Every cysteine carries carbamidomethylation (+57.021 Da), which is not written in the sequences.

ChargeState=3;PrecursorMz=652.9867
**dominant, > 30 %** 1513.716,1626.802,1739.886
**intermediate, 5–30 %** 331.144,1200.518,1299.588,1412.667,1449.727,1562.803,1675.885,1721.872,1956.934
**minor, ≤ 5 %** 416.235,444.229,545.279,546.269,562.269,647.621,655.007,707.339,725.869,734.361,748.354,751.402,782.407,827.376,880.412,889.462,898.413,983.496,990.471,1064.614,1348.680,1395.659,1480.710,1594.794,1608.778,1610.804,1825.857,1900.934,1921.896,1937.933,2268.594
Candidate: GCILTLVERM[Oxidation]DEEFTK (good)
PTMs: oxidation on M10 | Chemical formula: C83H137N21O29S2 | Calculated mass: 1955.9333 Da | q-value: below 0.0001 | Source protein: Eukaryotic translation initiation factor 3 subunit C (Eif3c, Q8R1B4) | Protein positions: 440-455 | Neutral mass: 1955.938 Da
Identified fragments: 1200.518: y9; 1299.588: y10; 1412.667: y11; 1513.716: y12; 1626.802: y13; 1739.886: y14; 331.144: b3; 444.229: b4; 545.279: b5; 1348.680: y11-64; 1449.727: y12-64; 748.354: y12-18(2+); 1562.803: y13-64; 1608.778: y13-18; 1675.885: y14-64; 1721.872: y14-18; 416.235: a4; 1956.934: parent

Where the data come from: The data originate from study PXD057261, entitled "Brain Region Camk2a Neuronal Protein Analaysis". The specimen is from Mus musculus. The sample: extract: BONCAT-labelled protein enrichment (DBCO beads). The peptides result from digestion with trypsin. Analysis was carried out on timsTOF Pro.